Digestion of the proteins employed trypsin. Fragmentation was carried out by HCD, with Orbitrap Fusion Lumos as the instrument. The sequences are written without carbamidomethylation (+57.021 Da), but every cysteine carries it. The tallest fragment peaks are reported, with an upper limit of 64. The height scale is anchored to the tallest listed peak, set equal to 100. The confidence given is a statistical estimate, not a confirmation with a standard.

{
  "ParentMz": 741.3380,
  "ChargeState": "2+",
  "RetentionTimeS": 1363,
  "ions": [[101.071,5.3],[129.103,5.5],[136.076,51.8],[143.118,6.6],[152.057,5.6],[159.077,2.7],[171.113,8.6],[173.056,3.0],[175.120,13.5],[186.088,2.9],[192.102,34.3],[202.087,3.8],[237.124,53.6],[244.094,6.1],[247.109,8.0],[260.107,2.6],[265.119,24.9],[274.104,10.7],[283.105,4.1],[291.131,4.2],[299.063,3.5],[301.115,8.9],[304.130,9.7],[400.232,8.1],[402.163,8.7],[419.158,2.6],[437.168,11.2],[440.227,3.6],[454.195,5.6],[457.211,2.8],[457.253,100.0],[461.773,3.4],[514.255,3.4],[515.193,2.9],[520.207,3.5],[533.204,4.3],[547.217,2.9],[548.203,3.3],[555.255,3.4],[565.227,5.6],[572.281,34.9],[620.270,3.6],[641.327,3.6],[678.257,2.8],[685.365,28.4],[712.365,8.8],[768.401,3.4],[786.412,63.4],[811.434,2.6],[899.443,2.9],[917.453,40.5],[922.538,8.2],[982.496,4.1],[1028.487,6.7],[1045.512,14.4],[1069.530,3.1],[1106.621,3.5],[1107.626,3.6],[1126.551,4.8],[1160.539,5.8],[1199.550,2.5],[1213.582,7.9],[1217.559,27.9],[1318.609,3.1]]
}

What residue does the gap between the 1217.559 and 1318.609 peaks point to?
The residue matching the gap of 101.050 is threonine (T), residue mass 101.048.

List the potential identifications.
* YTGDQMTLDGPQR: 99%

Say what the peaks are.
Q immonium: 101.071
Y immonium: 136.076
int. TG: 159.077
int. GD: 173.056
y1: 175.120
a2: 237.124
int. DQ: 244.094
b2-H2O: 247.109
int. QM: 260.107
b2: 265.119
int. TGD: 274.104
int. GDQ: 301.115
b3-H2O: 304.130
y3: 400.232
int. TGDQ: 402.163
b4-H2O: 419.158
b4: 437.168
y4-NH3: 440.227
y4: 457.253
y9-H2O^2: 514.255
b5-H2O: 547.217
b5-NH3: 548.203
y5-NH3: 555.255
b5: 565.227
y5: 572.281
b6-H2O: 678.257
y6: 685.365
y7-H2O: 768.401
y7: 786.412
y8-H2O: 899.443
y8: 917.453
y9-NH3: 1028.487
y9: 1045.512
y10: 1160.539
y11-H2O: 1199.550
y11: 1217.559
y12: 1318.609

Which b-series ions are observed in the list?
b2, b4 and b5.

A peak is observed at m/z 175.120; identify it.
For m/z 175.120, the assignment is y1: the last residue (R), charge 1+.

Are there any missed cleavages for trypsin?
No site was missed.